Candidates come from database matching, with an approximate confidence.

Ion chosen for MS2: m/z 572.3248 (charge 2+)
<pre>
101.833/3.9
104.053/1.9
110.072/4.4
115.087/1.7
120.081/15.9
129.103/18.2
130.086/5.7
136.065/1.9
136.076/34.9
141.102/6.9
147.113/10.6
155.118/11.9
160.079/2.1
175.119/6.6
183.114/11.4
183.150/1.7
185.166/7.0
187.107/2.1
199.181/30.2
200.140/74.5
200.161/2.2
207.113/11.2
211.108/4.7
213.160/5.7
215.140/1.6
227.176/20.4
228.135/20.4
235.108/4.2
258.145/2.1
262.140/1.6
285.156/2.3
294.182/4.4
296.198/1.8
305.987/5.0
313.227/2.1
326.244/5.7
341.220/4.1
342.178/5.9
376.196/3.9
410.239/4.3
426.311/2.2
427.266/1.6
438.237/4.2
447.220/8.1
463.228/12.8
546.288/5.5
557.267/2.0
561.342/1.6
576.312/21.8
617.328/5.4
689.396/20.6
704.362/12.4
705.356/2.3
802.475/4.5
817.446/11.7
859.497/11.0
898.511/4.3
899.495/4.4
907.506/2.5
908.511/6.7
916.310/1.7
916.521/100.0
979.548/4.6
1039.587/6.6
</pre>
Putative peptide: NIGGLILSSNR
ID confidence: 99%
Next best: none
Calculated mass: 1142.6408 Da; Precursor error: -5.0 ppm; Intensity explained: 49%; Backbone bonds with an ion: 8 of 10; Protein's organism: Clostridioides difficile; Neutral mass: 1142.635 Da; Order not fixed by the main ion series: N1-I2, S9-N10
Peak assignments: y1 175.119; a2 200.140; b2-17 211.108; b2 228.135; b3 285.156; internal-IGGL 341.220; b4 342.178; y3 376.196; b5-17 438.237; y4 463.228; y5 576.312; y6 689.396; y7 802.475; y8 859.497; y9-18 898.511; y9-17 899.495; y9 916.521
Probable second peptide in the scan: IIVLSAVGQDK (2+, m/z 571.84): y1 147.113; b2 227.176; y2 262.140; b3 326.244; y4 447.220; y5 546.288; y6 617.328; y7 704.362; y8 817.446

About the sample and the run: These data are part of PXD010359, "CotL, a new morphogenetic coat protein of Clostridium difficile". organism=Clostridioides difficile 630. Recorded for this sample: strain: 630; material: spores; extract: total spore proteins, urea 8 M. Digestion was done with trypsin. The peptide ions were fragmented by HCD; the mass spectrometer was Q Exactive HF.